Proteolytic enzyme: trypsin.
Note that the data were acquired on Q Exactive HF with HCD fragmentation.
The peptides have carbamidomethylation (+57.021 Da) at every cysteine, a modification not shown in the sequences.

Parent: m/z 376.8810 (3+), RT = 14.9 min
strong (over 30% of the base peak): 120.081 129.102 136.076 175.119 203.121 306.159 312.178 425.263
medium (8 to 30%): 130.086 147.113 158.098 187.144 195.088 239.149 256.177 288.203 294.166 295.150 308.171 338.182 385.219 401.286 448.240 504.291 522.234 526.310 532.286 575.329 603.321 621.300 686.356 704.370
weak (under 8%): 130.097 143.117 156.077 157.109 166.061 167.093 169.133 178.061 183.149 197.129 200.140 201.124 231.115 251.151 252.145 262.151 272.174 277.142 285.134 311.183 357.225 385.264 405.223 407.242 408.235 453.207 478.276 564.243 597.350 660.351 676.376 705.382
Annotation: y1 +R (175.119), y2 +H (312.178), y3 +I (425.263), y4 +T (526.310), y5 +A (597.350), b2 +VR (256.177), b3 +E (385.219), b4 +F (532.286), b5 +A (603.321), b6 +T (704.370), y1-H2O (157.109), y2-H2O (294.166), y2-NH3 (295.150), y3-NH3 (408.235), b2-NH3 (239.149), b2-NH3++ (120.081), b6-H2O (686.356), a3 (357.225), a4 (504.291), a5 (575.329), a6 (676.376), int. IH (251.151)
Top candidate: VREFATIHR [high]
Mass error: +1.1 ppm; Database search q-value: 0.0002; Measured neutral mass: 1127.621 Da; Order taken from the database: V1-R2